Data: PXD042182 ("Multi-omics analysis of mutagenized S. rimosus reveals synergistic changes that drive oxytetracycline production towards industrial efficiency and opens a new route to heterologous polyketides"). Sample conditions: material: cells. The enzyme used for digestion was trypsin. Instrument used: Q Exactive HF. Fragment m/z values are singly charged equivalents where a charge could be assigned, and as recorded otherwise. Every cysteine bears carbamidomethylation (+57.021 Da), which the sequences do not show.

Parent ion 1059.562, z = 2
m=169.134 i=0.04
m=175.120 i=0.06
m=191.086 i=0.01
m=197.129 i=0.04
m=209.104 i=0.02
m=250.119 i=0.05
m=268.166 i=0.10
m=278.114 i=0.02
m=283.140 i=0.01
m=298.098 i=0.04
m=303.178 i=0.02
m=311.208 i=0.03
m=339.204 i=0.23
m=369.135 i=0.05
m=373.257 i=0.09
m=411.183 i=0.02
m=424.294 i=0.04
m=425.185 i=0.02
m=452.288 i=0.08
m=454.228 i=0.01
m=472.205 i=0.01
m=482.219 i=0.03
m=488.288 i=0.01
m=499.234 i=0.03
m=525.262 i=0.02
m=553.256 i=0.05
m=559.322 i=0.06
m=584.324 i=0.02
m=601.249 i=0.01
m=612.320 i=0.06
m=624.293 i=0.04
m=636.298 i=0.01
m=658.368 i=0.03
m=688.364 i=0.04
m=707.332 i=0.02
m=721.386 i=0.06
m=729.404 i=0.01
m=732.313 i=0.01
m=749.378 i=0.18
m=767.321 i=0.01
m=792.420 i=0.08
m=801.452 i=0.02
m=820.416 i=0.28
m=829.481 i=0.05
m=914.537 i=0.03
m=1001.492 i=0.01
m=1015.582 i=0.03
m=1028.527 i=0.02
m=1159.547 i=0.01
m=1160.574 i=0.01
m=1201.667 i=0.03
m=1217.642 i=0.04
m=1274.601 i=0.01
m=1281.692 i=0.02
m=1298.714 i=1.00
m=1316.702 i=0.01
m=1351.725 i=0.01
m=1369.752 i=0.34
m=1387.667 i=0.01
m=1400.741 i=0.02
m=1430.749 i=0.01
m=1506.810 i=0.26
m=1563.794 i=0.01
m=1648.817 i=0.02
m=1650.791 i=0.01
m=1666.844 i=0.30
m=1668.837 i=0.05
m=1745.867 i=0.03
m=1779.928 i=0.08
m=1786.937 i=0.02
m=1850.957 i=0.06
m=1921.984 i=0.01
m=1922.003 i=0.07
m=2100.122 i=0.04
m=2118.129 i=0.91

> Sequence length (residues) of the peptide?
Residue count: 19.

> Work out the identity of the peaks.
m/z 175.120: y1
m/z 373.257: y3
m/z 488.288: y4
m/z 559.322: y5
m/z 688.364: y6
m/z 801.452: y7
m/z 914.537: y8
m/z 1015.582: y9
m/z 1201.667: y10
m/z 1298.714: y11
m/z 1369.752: y12
m/z 1506.810: y13
m/z 1666.844: y14
m/z 1779.928: y15
m/z 1850.957: y16
m/z 1922.003: y17
m/z 197.129: b2
m/z 268.166: b3
m/z 339.204: b4
m/z 452.288: b5
m/z 612.320: b6
m/z 749.378: b7
m/z 820.416: b8
m/z 1745.867: b16
m/z 1281.692: y11-17
m/z 169.134: a2
m/z 311.208: a4
m/z 424.294: a5
m/z 584.324: a6
m/z 721.386: a7
m/z 792.420: a8
m/z 2118.129: prec
m/z 209.104: internal-HA
m/z 298.098: internal-CH
m/z 369.135: internal-CHA
m/z 411.183: internal-ICH
m/z 482.219: internal-AICH

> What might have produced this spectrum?
* PVAAICHAPWTLIEADVVR | 99%

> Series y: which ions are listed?
y1, y3, y4, y5, y6, y7, y8, y9, y10, y11, y12, y13, y14, y15, y16 and y17.